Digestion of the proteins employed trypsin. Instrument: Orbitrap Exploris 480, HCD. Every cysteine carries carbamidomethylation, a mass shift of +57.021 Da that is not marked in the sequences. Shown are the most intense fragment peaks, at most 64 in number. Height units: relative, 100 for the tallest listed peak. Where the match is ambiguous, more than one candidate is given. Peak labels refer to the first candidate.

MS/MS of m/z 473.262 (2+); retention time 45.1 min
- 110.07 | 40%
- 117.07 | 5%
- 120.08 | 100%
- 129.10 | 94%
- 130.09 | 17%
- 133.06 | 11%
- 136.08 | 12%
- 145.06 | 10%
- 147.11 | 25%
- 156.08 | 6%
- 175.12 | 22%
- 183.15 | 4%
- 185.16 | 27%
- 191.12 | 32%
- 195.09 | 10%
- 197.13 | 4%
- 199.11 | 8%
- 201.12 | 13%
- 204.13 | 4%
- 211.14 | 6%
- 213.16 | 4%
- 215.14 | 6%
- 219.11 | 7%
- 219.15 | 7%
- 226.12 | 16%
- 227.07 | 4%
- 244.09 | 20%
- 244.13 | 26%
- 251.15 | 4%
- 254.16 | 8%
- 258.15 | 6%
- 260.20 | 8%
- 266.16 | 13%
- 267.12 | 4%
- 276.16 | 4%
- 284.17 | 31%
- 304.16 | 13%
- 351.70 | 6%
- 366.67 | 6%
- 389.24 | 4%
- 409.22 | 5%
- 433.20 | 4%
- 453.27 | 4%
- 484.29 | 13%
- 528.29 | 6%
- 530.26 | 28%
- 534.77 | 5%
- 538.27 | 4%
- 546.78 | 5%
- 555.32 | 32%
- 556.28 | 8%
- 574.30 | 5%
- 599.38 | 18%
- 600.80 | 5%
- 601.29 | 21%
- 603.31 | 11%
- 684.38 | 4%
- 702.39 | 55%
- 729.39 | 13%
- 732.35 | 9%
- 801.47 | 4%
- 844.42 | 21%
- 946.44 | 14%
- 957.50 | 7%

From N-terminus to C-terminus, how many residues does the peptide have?
Residue count: 9.

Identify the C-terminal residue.
Lysine (K).

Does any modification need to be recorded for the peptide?
No.

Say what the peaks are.
y1 (147.11) | y2 (284.17) | y4 (484.29) | y5 (555.32) | y6 (702.39) | y6^2+ (351.70) | y7 (801.47) | b2 (145.06) | b3 (244.13) | y1-H2O (129.10) | y1-NH3 (130.09) | y2-H2O (266.16) | y6-H2O (684.38) | b3-H2O (226.12) | a2 (117.07) | internal FA-CO (191.12) | internal SI (201.12) | internal FA (219.11) | internal IH (251.15) | internal ASIH (409.22) | immonium H (110.07) | immonium F (120.08)

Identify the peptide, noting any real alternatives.
SGVFASIHK
Confidence in the match: near certain

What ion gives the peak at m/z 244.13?
The ion b3 accounts for m/z 244.13: the first 3 residues (SGV), charge 1+.